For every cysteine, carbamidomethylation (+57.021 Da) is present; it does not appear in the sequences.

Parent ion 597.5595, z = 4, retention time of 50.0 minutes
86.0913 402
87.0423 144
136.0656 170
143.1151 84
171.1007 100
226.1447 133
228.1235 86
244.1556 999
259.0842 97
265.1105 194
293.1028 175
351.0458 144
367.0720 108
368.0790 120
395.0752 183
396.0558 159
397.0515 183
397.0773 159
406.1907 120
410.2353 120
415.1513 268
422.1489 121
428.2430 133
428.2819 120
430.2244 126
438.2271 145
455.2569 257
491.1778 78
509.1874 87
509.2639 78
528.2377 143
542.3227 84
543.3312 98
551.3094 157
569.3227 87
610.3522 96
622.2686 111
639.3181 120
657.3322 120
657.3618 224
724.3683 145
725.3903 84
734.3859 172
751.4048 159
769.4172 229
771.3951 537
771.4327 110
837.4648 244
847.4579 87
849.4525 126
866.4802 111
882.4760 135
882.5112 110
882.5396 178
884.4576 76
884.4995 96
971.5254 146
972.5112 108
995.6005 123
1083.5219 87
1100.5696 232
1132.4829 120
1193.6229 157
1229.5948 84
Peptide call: GLGNILSNIIYEESLNDNAIPK [very strong]
PTMs: none
Formula: C105H171N27O36
Share of listed intensity explained: 30%
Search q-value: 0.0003
What each peak is: 771.40: y7 | 455.26: b5 | 1100.57: y10 | 769.42: b8 | 657.36: y6 | 751.40: b8-H2O | 551.31: b6-NH3 | 971.53: y9 | 438.23: b5-NH3 | 995.60: b10 | 428.28: y4 | 866.48: y8-H2O | 882.51: b9 | 884.50: y8 | 509.19: int(YEES) | 1083.52: y10-NH3 | 143.12: a2 | 542.32: y5 | 1229.59: y11

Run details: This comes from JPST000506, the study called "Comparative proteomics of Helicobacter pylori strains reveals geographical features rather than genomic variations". Experimental condition: organism: Helicobacter pylori. Peptides were produced with trypsin as the protease.